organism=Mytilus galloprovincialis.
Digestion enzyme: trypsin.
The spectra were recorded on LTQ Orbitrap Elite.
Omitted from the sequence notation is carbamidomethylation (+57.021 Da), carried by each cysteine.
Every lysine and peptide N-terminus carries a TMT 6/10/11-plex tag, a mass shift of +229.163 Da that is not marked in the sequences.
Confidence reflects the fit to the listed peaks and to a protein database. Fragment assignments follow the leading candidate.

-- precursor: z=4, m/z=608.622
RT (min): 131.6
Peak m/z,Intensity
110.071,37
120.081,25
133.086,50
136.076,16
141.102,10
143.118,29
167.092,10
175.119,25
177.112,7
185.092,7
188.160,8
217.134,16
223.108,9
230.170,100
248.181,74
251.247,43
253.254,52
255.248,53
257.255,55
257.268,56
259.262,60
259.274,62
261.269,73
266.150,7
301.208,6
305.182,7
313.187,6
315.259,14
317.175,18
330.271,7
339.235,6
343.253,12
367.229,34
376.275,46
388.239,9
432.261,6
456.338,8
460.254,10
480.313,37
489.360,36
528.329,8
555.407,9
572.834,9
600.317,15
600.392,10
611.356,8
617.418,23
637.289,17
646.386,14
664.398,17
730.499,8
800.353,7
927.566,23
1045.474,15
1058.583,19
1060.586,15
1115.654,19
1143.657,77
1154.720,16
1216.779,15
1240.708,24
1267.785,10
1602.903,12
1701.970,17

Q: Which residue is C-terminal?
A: Lysine [K].

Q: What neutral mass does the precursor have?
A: Applying (m/z − 1.00728) × 4 yields 2430.459 Da.

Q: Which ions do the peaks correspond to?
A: 376.275 = y1 | 489.360 = y2 | 617.418 = y3 | 730.499 = y4 | 301.208 = b1 | 388.239 = b2 | 600.317 = b4 | 1143.657 = b6 | 1240.708 = b7 | 1602.903 = b11 | 1701.970 = b12 | 600.392 = y3-17 | 1115.654 = a6 | 230.170 = intact tag

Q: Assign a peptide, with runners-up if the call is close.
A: ASPDWKPPPPAVIQLK
Conf.: high, 99%
Alternative assignments: none found

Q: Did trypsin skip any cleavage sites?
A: It has none.

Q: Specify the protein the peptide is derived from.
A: Protein disulfide-isomerase (MGAL_10B042352, A0A8B6BL85), residues 144 to 159.

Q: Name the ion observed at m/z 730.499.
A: Ion y4 is the peak at m/z 730.499: the last 4 residues (IQLK), charge 1+.